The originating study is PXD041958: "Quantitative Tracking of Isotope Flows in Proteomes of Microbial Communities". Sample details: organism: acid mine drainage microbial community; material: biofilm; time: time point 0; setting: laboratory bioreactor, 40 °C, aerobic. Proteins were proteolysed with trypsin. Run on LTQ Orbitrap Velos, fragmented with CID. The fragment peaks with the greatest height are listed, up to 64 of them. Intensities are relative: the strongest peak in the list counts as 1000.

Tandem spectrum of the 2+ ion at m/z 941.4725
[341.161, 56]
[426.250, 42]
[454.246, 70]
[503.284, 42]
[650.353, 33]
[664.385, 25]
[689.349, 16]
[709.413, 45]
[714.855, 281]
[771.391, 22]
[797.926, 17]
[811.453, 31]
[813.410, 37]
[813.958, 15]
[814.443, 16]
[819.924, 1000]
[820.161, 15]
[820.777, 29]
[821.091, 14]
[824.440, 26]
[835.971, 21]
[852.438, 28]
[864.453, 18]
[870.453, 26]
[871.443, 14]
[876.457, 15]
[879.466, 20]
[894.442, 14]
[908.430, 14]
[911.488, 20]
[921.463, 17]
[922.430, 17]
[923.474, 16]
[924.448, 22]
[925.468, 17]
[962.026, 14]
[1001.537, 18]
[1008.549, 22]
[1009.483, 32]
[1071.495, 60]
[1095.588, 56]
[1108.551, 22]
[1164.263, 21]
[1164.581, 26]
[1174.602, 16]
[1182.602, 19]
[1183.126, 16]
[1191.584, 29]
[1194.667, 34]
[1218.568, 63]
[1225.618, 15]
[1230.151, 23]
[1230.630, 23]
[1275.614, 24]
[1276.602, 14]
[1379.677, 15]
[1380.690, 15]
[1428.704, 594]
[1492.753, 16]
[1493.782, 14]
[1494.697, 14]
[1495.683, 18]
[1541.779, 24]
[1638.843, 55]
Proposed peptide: GWPLPLFEEYFDQIK [99%]
Modifications: none; Molecular formula: C93H128N18O24; Calculated monoisotopic mass: 1880.9349 Da; Precursor mass error: -2.4 ppm; Intensity explained: 73%; Bond coverage: 9 of 14; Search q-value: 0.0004; Precursor neutral mass: 1880.930 Da
Peak annotations:
b3	341.161
a4	426.250
b4	454.246
y4	503.284
y5	650.353
b6	664.385
y11++	714.855
y12++	771.391
b7	811.453
y6	813.410
y13++	819.924
y7-H2O	924.448
y8	1071.495
y9	1218.568
b11	1379.677
b11 13C	1380.690
y11	1428.704
b12	1494.697
y12	1541.779
y13	1638.843